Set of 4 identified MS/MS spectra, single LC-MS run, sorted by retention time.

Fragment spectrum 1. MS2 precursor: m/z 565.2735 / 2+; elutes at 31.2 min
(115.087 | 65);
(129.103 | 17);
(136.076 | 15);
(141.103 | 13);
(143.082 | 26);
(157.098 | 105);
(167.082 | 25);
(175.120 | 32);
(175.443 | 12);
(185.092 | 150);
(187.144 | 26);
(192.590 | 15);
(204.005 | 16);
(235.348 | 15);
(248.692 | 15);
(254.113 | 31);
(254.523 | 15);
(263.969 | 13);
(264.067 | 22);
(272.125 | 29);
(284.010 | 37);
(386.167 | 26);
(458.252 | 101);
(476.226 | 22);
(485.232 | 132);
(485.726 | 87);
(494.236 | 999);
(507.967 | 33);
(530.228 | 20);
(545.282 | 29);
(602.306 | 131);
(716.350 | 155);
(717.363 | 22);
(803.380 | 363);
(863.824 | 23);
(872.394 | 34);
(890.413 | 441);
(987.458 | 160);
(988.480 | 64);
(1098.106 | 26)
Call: AAPSSNGSPWR (high)
Formula: C48H72N16O16 | Calculated mass: 1128.5312 Da | Share of listed intensity explained: 88% | Order not fixed by the main ion series: P9-W10
Marked peaks: [(115.087, "a_2"), (143.082, "b_2"), (157.098, "int. PS-CO"), (167.082, "int. PS-H2O"), (175.120, "y_1"), (185.092, "int. PS"), (254.113, "int. PSS-H2O"), (272.125, "int. PSS"), (386.167, "int. PSSN"), (458.252, "y_3"), (485.232, "y_9-H2O 2+"), (485.726, "y_9-NH3 2+"), (494.236, "y_9 2+"), (545.282, "y_4"), (602.306, "y_5"), (716.350, "y_6"), (803.380, "y_7"), (872.394, "y_8-H2O"), (890.413, "y_8"), (987.458, "y_9")]

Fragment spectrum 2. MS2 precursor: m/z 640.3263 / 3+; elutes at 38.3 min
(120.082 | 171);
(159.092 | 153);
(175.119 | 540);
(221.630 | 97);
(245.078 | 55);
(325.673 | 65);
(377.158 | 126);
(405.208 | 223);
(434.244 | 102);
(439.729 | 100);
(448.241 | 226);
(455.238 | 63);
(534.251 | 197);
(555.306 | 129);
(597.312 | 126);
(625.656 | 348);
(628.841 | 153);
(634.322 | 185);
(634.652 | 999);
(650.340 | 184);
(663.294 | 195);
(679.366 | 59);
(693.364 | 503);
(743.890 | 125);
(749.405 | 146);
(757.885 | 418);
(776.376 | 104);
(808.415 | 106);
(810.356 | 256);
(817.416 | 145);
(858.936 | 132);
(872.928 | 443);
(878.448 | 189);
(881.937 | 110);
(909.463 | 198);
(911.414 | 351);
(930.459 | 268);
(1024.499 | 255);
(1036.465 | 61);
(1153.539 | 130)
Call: RERPQVELTFEETER (high)
Formula: C81H131N25O29 | Calculated mass: 1917.9545 Da | Share of listed intensity explained: 77% | Order not fixed by the main ion series: P4-V6
Marked peaks: [(120.082, "F immonium"), (175.119, "y_1"), (221.630, "b_3 2+"), (325.673, "b_5-NH3 2+"), (405.208, "y_3"), (439.729, "b_7-NH3 2+"), (448.241, "b_7 2+"), (534.251, "y_4"), (555.306, "b_9 2+"), (628.841, "b_10 2+"), (634.322, "p-H2O 3+"), (634.652, "p-NH3 3+"), (650.340, "b_5-NH3"), (663.294, "y_5"), (693.364, "b_11 2+"), (749.405, "b_6-NH3"), (757.885, "b_12 2+"), (808.415, "b_13 2+"), (810.356, "y_6"), (817.416, "y_13 2+"), (872.928, "b_14 2+"), (878.448, "b_7-NH3"), (881.937, "y_14 2+"), (911.414, "y_7"), (1024.499, "y_8"), (1153.539, "y_9")]

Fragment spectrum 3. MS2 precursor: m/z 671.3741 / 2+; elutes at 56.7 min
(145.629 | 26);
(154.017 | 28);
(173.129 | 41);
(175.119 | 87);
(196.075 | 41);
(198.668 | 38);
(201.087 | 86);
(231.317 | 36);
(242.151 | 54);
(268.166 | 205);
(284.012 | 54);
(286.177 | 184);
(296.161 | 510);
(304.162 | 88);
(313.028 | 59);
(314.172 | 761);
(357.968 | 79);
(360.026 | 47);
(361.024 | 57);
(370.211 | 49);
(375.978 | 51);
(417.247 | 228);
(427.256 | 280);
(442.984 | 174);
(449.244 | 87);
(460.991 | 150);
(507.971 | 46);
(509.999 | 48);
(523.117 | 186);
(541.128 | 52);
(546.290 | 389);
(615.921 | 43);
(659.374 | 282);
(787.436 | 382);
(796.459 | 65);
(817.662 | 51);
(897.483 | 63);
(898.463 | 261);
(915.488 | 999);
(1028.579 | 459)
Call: (ac)-ASLLQQIEIER (high)
Formula: C58H100N16O20 | Calculated mass: 1340.7300 Da | Share of listed intensity explained: 78% | Order not fixed by the main ion series: A1-S2
Marked peaks: [(175.119, "y_1"), (201.087, "b_2"), (242.151, "int. LQ"), (286.177, "a_3"), (296.161, "b_3-H2O"), (304.162, "y_2"), (314.172, "b_3"), (370.211, "int. LQQ"), (417.247, "y_3"), (427.256, "b_4"), (449.244, "y_7-H2O 2+"), (546.290, "y_4"), (659.374, "y_5"), (787.436, "y_6"), (796.459, "b_7"), (897.483, "y_7-H2O"), (898.463, "y_7-NH3"), (915.488, "y_7"), (1028.579, "y_8")]

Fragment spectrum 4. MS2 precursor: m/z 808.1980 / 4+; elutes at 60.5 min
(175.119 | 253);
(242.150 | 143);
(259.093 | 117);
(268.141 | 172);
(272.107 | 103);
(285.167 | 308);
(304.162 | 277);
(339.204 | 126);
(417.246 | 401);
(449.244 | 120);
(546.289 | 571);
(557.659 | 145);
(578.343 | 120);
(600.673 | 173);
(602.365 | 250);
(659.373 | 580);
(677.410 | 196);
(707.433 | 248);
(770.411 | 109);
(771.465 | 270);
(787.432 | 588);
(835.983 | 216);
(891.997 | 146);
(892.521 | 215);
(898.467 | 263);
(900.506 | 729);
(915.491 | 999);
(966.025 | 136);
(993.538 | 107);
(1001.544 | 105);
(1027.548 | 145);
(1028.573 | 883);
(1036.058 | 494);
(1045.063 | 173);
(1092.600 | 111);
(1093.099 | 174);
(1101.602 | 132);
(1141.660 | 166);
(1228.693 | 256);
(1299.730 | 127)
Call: QRPPVVSKPLTPLQEEMASLLQQIEIER (high)
Formula: C142H241N39O44S | Calculated mass: 3228.7540 Da | Share of listed intensity explained: 95% | Order not fixed by the main ion series: Q1-R2, P3-V5, S7-T11, P12-L13
Marked peaks: [(175.119, "y_1"), (242.150, "int. LQ"), (259.093, "int. EE"), (268.141, "b_2-NH3"), (285.167, "b_2"), (304.162, "y_2"), (339.204, "int. PLQ"), (417.246, "y_3"), (449.244, "y_7-H2O 2+"), (546.289, "y_4"), (557.659, "b_15 3+"), (578.343, "b_5"), (600.673, "b_16 3+"), (602.365, "b_11 2+"), (659.373, "y_5"), (677.410, "b_6"), (707.433, "b_13 2+"), (770.411, "y_6-NH3"), (771.465, "b_14 2+"), (787.432, "y_6"), (835.983, "b_15 2+"), (891.997, "b_16-NH3 2+"), (898.467, "y_7-NH3"), (900.506, "b_16 2+"), (915.491, "y_7"), (966.025, "b_17 2+"), (1001.544, "b_18 2+"), (1028.573, "y_8"), (1036.058, "b_19-H2O 2+"), (1045.063, "b_19 2+"), (1092.600, "b_20-H2O 2+"), (1093.099, "b_20-NH3 2+"), (1101.602, "b_20 2+"), (1141.660, "y_9"), (1228.693, "y_10"), (1299.730, "y_11")]

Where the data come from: The sample is from Homo sapiens. Fragmentation was done with HCD.